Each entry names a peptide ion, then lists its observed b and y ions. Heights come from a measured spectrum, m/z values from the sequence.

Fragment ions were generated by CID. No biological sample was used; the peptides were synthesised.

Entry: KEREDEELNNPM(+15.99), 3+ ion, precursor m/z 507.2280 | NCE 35
[166.053,9] y1+
[207.627,1] b3++
[258.145,1] b2+
[263.106,95] y2+
[329.661,3] b5++
[377.149,4] y3+
[394.183,1] b6++
[414.246,1] b3+
[458.704,2] b7++
[491.192,1] y4+
[515.246,3] b8++
[543.289,1] b4+
[572.267,16] b9++
[604.276,1] y5+
[629.289,100] b10++
[658.315,1] b5+
[677.815,41] b11++
[696.291,1] y11++
[733.319,1] y6+
[787.358,1] b6+
[862.361,1] y7+
[916.401,1] b7+
[977.388,1] y8+
[1029.485,1] b8+
[1143.528,1] b9+
[1257.571,1] b10+

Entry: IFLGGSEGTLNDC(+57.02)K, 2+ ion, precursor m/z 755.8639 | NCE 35
[261.160,24] b2+
[307.143,27] y2+
[374.244,15] b3+
[404.187,3] y7++
[422.170,15] y3+
[431.265,4] b4+
[488.287,5] b5+
[512.224,1] y9++
[536.213,35] y4+
[540.735,2] y10++
[569.246,1] y11++
[575.319,4] b6+
[625.788,100] y12++
[649.297,18] y5+
[699.322,20] y13++
[704.361,20] b7+
[750.345,4] y6+
[807.367,59] y7+
[862.430,6] b9+
[936.409,26] y8+
[975.515,9] b10+
[1023.441,19] y9+
[1080.463,31] y10+
[1089.557,11] b11+
[1137.484,83] y11+
[1204.584,18] b12+
[1250.568,44] y12+
[1364.615,4] b13+
[1397.637,1] y13+

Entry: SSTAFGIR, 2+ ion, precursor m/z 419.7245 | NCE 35
[175.071,42] b2+
[175.119,42] y1+
[276.119,13] b3+
[282.169,1] y5++
[288.203,14] y2+
[332.692,43] y6++
[345.224,58] y3+
[347.156,51] b4+
[376.208,7] y7++
[492.293,94] y4+
[494.225,34] b5+
[551.246,7] b6+
[563.330,64] y5+
[664.330,100] b7+
[664.378,100] y6+

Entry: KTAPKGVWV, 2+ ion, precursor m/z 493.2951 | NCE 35
[230.150,7] b2+
[292.182,1] b6++
[301.187,11] b3+
[304.166,27] y2+
[343.205,5] y6++
[378.724,2] y7++
[398.240,2] b4+
[403.234,8] y3+
[429.248,10] y8++
[434.756,47] b8++
[460.255,3] y4+
[526.335,10] b5+
[583.356,2] b6+
[588.350,3] y5+
[682.425,36] b7+
[685.403,39] y6+
[756.440,44] y7+
[857.488,100] y8+
[868.504,9] b8+